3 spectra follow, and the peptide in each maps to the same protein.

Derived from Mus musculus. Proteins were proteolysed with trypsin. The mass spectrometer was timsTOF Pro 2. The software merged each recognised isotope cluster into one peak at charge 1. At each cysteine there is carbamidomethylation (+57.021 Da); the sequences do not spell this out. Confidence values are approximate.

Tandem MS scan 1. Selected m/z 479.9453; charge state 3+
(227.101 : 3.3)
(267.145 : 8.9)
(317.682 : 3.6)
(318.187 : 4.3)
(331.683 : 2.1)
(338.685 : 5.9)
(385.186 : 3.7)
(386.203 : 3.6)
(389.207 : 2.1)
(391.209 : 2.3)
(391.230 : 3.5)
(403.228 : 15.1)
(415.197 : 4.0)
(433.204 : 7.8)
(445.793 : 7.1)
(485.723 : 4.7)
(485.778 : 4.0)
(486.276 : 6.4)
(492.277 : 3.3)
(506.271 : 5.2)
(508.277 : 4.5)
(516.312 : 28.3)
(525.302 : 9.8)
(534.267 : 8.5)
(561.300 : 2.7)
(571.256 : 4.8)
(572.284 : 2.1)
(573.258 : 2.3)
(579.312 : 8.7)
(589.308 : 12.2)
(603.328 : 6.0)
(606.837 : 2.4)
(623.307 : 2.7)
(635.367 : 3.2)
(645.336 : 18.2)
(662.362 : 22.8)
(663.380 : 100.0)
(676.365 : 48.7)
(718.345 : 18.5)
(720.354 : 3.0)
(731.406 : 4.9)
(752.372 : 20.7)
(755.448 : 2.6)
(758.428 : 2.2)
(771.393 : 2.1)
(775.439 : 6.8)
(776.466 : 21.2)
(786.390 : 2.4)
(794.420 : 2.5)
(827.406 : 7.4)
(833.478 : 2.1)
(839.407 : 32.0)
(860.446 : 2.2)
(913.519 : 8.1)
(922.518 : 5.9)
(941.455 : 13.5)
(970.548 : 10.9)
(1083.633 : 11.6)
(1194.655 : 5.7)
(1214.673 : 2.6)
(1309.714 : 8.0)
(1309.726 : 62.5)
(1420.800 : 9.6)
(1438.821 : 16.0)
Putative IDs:
* KPEIGHIFLLDR, probability 0.99
Annotated peaks:
(227.101 : 3.3) "internal PE"
(267.145 : 8.9) "unassigned"
(317.682 : 3.6) "unassigned"
(318.187 : 4.3) "unassigned"
(331.683 : 2.1) "b6^2+"
(338.685 : 5.9) "unassigned"
(385.186 : 3.7) "unassigned"
(386.203 : 3.6) "y3-NH3"
(389.207 : 2.1) "unassigned"
(391.209 : 2.3) "unassigned"
(391.230 : 3.5) "unassigned"
(403.228 : 15.1) "y3"
(415.197 : 4.0) "unassigned"
(433.204 : 7.8) "unassigned"
(445.793 : 7.1) "unassigned"
(485.723 : 4.7) "unassigned"
(485.778 : 4.0) "y8^2+"
(486.276 : 6.4) "unassigned"
(492.277 : 3.3) "unassigned"
(506.271 : 5.2) "unassigned"
(508.277 : 4.5) "b5-NH3"
(516.312 : 28.3) "y4"
(525.302 : 9.8) "b5"
(534.267 : 8.5) "internal PEIGH"
(561.300 : 2.7) "unassigned"
(571.256 : 4.8) "unassigned"
(572.284 : 2.1) "unassigned"
(573.258 : 2.3) "unassigned"
(579.312 : 8.7) "unassigned"
(589.308 : 12.2) "unassigned"
(603.328 : 6.0) "unassigned"
(606.837 : 2.4) "y10^2+"
(623.307 : 2.7) "unassigned"
(635.367 : 3.2) "unassigned"
(645.336 : 18.2) "b6-NH3"
(662.362 : 22.8) "b6"
(663.380 : 100.0) "y5"
(676.365 : 48.7) "unassigned"
(718.345 : 18.5) "unassigned"
(720.354 : 3.0) "unassigned"
(731.406 : 4.9) "unassigned"
(752.372 : 20.7) "unassigned"
(755.448 : 2.6) "unassigned"
(758.428 : 2.2) "b7-NH3"
(771.393 : 2.1) "unassigned"
(775.439 : 6.8) "b7"
(776.466 : 21.2) "y6"
(786.390 : 2.4) "unassigned"
(794.420 : 2.5) "unassigned"
(827.406 : 7.4) "unassigned"
(833.478 : 2.1) "unassigned"
(839.407 : 32.0) "unassigned"
(860.446 : 2.2) "unassigned"
(913.519 : 8.1) "y7"
(922.518 : 5.9) "b8"
(941.455 : 13.5) "unassigned"
(970.548 : 10.9) "y8"
(1083.633 : 11.6) "y9"
(1194.655 : 5.7) "y10-H2O"
(1214.673 : 2.6) "unassigned"
(1309.714 : 8.0) "unassigned"
(1309.726 : 62.5) "y11"
(1420.800 : 9.6) "unassigned"
(1438.821 : 16.0) "unassigned"

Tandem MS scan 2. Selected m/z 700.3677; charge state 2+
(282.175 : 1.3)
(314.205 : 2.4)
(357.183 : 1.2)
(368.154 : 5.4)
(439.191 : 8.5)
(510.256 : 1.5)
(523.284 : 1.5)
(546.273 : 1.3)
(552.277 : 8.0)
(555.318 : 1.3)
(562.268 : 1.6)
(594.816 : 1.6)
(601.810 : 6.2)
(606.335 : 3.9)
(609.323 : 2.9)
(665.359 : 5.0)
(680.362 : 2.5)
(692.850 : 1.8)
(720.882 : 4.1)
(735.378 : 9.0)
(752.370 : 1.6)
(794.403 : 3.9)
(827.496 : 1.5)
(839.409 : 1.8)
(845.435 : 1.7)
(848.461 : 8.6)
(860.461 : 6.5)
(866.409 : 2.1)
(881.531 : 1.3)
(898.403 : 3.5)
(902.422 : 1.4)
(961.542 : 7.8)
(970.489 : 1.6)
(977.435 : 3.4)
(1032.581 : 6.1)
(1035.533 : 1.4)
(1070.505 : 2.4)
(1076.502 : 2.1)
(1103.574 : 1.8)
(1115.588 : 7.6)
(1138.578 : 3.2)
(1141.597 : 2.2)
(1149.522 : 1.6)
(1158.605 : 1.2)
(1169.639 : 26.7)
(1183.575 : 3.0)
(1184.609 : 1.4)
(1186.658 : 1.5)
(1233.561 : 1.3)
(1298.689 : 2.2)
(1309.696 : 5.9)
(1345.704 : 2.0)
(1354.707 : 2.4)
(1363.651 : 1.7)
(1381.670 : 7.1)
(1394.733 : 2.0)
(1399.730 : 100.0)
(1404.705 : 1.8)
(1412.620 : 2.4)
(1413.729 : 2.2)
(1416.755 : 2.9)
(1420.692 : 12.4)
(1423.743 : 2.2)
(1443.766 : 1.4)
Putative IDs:
* TEHALLEGFNIR, probability 0.99
Annotated peaks:
(282.175 : 1.3) "unassigned"
(314.205 : 2.4) "unassigned"
(357.183 : 1.2) "unassigned"
(368.154 : 5.4) "b3"
(439.191 : 8.5) "b4"
(510.256 : 1.5) "unassigned"
(523.284 : 1.5) "unassigned"
(546.273 : 1.3) "unassigned"
(552.277 : 8.0) "b5"
(555.318 : 1.3) "unassigned"
(562.268 : 1.6) "unassigned"
(594.816 : 1.6) "unassigned"
(601.810 : 6.2) "unassigned"
(606.335 : 3.9) "y5"
(609.323 : 2.9) "unassigned"
(665.359 : 5.0) "b6"
(680.362 : 2.5) "unassigned"
(692.850 : 1.8) "unassigned"
(720.882 : 4.1) "unassigned"
(735.378 : 9.0) "y6"
(752.370 : 1.6) "unassigned"
(794.403 : 3.9) "b7"
(827.496 : 1.5) "unassigned"
(839.409 : 1.8) "unassigned"
(845.435 : 1.7) "unassigned"
(848.461 : 8.6) "y7"
(860.461 : 6.5) "unassigned"
(866.409 : 2.1) "unassigned"
(881.531 : 1.3) "unassigned"
(898.403 : 3.5) "unassigned"
(902.422 : 1.4) "unassigned"
(961.542 : 7.8) "y8"
(970.489 : 1.6) "unassigned"
(977.435 : 3.4) "unassigned"
(1032.581 : 6.1) "y9"
(1035.533 : 1.4) "unassigned"
(1070.505 : 2.4) "unassigned"
(1076.502 : 2.1) "unassigned"
(1103.574 : 1.8) "unassigned"
(1115.588 : 7.6) "unassigned"
(1138.578 : 3.2) "unassigned"
(1141.597 : 2.2) "unassigned"
(1149.522 : 1.6) "unassigned"
(1158.605 : 1.2) "unassigned"
(1169.639 : 26.7) "y10"
(1183.575 : 3.0) "unassigned"
(1184.609 : 1.4) "unassigned"
(1186.658 : 1.5) "unassigned"
(1233.561 : 1.3) "unassigned"
(1298.689 : 2.2) "y11"
(1309.696 : 5.9) "unassigned"
(1345.704 : 2.0) "unassigned"
(1354.707 : 2.4) "unassigned"
(1363.651 : 1.7) "unassigned"
(1381.670 : 7.1) "unassigned"
(1394.733 : 2.0) "unassigned"
(1399.730 : 100.0) "p"
(1404.705 : 1.8) "unassigned"
(1412.620 : 2.4) "unassigned"
(1413.729 : 2.2) "unassigned"
(1416.755 : 2.9) "unassigned"
(1420.692 : 12.4) "unassigned"
(1423.743 : 2.2) "unassigned"
(1443.766 : 1.4) "unassigned"

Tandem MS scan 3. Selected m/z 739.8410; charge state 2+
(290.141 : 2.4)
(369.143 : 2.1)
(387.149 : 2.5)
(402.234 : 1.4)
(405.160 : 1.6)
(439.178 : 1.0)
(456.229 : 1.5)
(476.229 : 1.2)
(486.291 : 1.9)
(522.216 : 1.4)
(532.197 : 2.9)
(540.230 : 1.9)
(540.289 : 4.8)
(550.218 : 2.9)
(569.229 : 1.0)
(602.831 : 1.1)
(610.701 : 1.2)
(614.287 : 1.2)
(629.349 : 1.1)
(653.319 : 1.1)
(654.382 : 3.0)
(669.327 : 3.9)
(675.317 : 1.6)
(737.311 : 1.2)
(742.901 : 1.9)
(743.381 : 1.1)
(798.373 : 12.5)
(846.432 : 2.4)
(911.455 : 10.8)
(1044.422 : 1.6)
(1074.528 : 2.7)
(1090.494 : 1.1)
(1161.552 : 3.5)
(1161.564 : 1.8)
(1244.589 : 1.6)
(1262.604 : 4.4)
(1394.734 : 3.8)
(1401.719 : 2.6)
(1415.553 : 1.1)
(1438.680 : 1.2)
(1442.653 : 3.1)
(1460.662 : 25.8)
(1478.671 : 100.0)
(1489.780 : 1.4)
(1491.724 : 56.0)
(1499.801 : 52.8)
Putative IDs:
* ESTSYIEEHIDR, probability 0.99
Annotated peaks:
(290.141 : 2.4) "y2"
(369.143 : 2.1) "unassigned"
(387.149 : 2.5) "b4-H2O"
(402.234 : 1.4) "unassigned"
(405.160 : 1.6) "b4"
(439.178 : 1.0) "unassigned"
(456.229 : 1.5) "y7^2+"
(476.229 : 1.2) "unassigned"
(486.291 : 1.9) "unassigned"
(522.216 : 1.4) "unassigned"
(532.197 : 2.9) "unassigned"
(540.230 : 1.9) "unassigned"
(540.289 : 4.8) "y4"
(550.218 : 2.9) "b5-H2O"
(569.229 : 1.0) "unassigned"
(602.831 : 1.1) "unassigned"
(610.701 : 1.2) "unassigned"
(614.287 : 1.2) "unassigned"
(629.349 : 1.1) "unassigned"
(653.319 : 1.1) "unassigned"
(654.382 : 3.0) "unassigned"
(669.327 : 3.9) "y5"
(675.317 : 1.6) "y11^2+"
(737.311 : 1.2) "unassigned"
(742.901 : 1.9) "unassigned"
(743.381 : 1.1) "unassigned"
(798.373 : 12.5) "y6"
(846.432 : 2.4) "unassigned"
(911.455 : 10.8) "y7"
(1044.422 : 1.6) "unassigned"
(1074.528 : 2.7) "y8"
(1090.494 : 1.1) "unassigned"
(1161.552 : 3.5) "y9"
(1161.564 : 1.8) "unassigned"
(1244.589 : 1.6) "y10-H2O"
(1262.604 : 4.4) "y10"
(1394.734 : 3.8) "unassigned"
(1401.719 : 2.6) "unassigned"
(1415.553 : 1.1) "unassigned"
(1438.680 : 1.2) "unassigned"
(1442.653 : 3.1) "unassigned"
(1460.662 : 25.8) "unassigned"
(1478.671 : 100.0) "p"
(1489.780 : 1.4) "unassigned"
(1491.724 : 56.0) "unassigned"
(1499.801 : 52.8) "unassigned"

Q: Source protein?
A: Vacuolar protein sorting-associated protein 33B (Vps33b, P59016).

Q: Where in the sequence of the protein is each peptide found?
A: KPEIGHIFLLDR (222-233), TEHALLEGFNIR (366-377), ESTSYIEEHIDR (378-389).

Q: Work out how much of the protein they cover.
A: 36 of 617 residues; coverage 6%.